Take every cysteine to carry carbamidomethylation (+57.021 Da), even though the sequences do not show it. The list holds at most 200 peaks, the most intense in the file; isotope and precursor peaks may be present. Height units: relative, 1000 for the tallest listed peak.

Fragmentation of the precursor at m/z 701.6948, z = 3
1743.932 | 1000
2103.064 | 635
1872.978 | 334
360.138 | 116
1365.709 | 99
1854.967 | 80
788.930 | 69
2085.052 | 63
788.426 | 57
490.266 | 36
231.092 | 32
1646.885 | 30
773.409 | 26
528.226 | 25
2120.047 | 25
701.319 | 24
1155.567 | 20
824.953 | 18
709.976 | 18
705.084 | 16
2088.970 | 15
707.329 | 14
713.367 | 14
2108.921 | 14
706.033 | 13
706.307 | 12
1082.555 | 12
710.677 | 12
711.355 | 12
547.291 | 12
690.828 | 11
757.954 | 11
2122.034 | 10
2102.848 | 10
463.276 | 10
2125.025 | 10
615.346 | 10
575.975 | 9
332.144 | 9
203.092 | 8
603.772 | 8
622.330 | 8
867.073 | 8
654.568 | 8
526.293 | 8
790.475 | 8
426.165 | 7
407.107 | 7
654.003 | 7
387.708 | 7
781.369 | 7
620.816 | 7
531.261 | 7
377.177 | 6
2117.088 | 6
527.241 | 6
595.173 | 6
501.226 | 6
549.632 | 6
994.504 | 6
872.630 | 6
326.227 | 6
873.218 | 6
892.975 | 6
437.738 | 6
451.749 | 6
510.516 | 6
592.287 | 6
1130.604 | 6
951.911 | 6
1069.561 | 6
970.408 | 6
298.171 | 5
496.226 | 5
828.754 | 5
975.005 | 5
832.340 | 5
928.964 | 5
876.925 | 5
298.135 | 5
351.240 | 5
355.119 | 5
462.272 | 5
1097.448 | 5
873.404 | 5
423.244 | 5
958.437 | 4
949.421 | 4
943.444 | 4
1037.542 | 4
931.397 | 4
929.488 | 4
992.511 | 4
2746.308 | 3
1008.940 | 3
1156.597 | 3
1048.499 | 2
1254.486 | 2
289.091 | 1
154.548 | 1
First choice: TEEPAPIPISHSAASPQGSVK
Match confidence: 90%
Modifications: none; Calculated monoisotopic mass: 2102.0644 Da; Bonds covered: 8 of 20; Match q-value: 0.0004; Observed mass: 2102.063 Da
Peak labels:
a3: 332.144
b3: 360.138
b5: 528.226
y6: 615.346
y8: 773.409
y16^2: 788.426
y16^2+i: 788.930
b18-H2O^2: 876.925
y20-H2O^2: 992.511
y12: 1155.567
y14: 1365.709
y17: 1646.885
y18: 1743.932
y19-H2O: 1854.967
y19: 1872.978
parent: 2103.064

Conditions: Sample species: Mus musculus. Proteins were proteolysed with trypsin. Source instrument: timsTOF Pro 2. Peaks come from MaxQuant's processed lists, in which most multiply charged fragments are given as 1+.